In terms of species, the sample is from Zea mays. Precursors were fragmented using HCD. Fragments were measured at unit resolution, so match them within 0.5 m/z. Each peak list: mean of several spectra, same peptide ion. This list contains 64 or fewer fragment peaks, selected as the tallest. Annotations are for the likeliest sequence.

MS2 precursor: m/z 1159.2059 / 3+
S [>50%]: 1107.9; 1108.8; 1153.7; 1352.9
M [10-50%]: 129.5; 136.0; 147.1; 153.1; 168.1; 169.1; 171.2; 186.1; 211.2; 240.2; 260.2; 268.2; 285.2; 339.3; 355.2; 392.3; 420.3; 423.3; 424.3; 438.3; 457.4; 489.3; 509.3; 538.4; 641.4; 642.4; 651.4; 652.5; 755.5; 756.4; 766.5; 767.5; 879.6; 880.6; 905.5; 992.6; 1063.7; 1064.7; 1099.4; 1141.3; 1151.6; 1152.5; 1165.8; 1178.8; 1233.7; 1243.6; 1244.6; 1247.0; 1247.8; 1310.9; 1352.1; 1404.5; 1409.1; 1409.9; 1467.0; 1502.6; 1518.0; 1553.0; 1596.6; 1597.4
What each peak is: y1 +K 147.1, y2 +L 260.2, y3 +Y 423.3, y4 +D 538.4, y5 +L 651.4, y6 +D 766.5, y7 +L 879.6, y8 +L 992.6, y9 +A 1063.7, y10 +D 1178.8, y18 2+ 1107.9, y19 2+ +D 1165.8, y22 2+ +PLY 1352.1, y23 2+ +N 1409.1, y24 2+ +D 1467.0, y25 2+ +A 1502.6, y26 2+ +T 1553.0, y27 2+ +S 1596.6, b2 +QG 186.1, b3 +V 285.2, b2-H2O 168.1, b3-NH3 268.2, b4-NH3 355.2, b7-H2O 641.4, b8-H2O 755.5, b8-NH3 756.4, b12-H2O 1243.6, b22-H2O 2+ or a12 1233.7, imm. Y 136.0, y3 isotope 424.3, b7-H2O isotope 642.4, y5 isotope 652.5, y6 isotope 767.5
Match: QGVSTADNPLYDPYRN[Deamidated]MENMDALLDLDYLK
ID confidence: about even, 55%
Alternatives: QGVSTADNPLYDPYRNMEN[Deamidated]MDALLDLDYLK [about even, 45%]
Localization is not certain.